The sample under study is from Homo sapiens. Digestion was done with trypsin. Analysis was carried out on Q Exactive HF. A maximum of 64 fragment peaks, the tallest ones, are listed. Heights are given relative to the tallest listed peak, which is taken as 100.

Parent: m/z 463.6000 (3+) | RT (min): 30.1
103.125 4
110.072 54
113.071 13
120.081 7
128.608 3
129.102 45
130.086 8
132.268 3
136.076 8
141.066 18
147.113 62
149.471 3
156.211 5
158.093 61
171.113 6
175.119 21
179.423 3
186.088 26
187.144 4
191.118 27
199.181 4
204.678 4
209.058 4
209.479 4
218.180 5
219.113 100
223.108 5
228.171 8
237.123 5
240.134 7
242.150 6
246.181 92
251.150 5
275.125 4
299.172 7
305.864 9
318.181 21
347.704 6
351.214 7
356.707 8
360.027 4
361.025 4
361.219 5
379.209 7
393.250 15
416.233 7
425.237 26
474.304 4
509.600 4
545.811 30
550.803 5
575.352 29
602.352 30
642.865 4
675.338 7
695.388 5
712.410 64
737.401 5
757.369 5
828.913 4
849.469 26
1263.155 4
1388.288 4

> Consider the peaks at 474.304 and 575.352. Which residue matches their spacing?
The gap comes to 101.048. The residue that fits is threonine (T), residue mass 101.048.

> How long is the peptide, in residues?
13 amino acid residues.

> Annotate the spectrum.
y6 = 712.410 | a2 = 158.093 | Imm-H = 110.072 | y10++ = 545.811 | y11++ = 602.352 | y5 = 575.352 | y7++ = 425.237 | b2 = 186.088 | y7 = 849.469 | y1 = 175.119 | y6++ = 356.707 | b3 = 299.172 | internal-GAIH = 379.209 | y7-H2O++ = 416.233 | internal-ALG = 242.150 | internal-LG = 171.113 | y6-H2O++ = 347.704 | y3 = 361.219 | internal-IH = 251.150 | y6-NH3 = 695.388 | y4 = 474.304 | internal-HH = 275.125

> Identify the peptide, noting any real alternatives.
{"NALGAIHHTISVR": "90%"}

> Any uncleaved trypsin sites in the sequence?
None were missed.